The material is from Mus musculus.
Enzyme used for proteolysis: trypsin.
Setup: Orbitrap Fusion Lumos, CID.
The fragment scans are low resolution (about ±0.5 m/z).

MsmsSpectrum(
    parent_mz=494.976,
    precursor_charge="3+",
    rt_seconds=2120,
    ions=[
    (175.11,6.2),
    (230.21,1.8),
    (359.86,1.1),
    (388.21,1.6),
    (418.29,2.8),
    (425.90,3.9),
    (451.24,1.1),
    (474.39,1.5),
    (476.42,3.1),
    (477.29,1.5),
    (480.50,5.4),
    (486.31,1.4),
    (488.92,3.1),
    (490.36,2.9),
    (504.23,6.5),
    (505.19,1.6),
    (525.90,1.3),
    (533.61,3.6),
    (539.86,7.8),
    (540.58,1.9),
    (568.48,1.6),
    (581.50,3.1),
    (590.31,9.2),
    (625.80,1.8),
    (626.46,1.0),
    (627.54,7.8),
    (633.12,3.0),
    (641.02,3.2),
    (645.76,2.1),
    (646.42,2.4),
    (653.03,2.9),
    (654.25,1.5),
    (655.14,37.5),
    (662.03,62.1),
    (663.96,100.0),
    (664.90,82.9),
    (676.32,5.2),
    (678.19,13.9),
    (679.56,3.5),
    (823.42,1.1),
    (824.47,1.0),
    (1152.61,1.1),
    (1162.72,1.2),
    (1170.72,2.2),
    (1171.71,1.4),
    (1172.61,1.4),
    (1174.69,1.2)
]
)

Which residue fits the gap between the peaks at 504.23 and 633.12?
The match is glutamate (E): gap 128.89, residue mass 129.04.

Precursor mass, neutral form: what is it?
A neutral mass of 1481.906 Da follows from (m/z − 1.00728) × 3.

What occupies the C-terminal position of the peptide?
That is arginine (R).

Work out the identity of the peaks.
- y1 +R, 175.11
- y4 +VTE, 504.23
- y5 +E, 633.12
- y6^2 +K(+304.21), 533.61
- b1 +(+304.21)-I, 418.29
- b2^2 +K(+304.21), 425.90
- b3^2 +E, 490.36
- b4^2 +V, 539.86
- b5^2 +T, 590.31
- b6^2 +E, 655.14
- b5-H2O^2, 581.50
- y4 M+1, 505.19

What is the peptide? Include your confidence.
* (+304.21)-IK(+304.21)EVTER	99%

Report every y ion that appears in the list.
y1, y4, y5 and y6.

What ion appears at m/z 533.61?
The signal at m/z 533.61 corresponds to y6^2, namely the last 6 residues (KEVTER), charge 2+.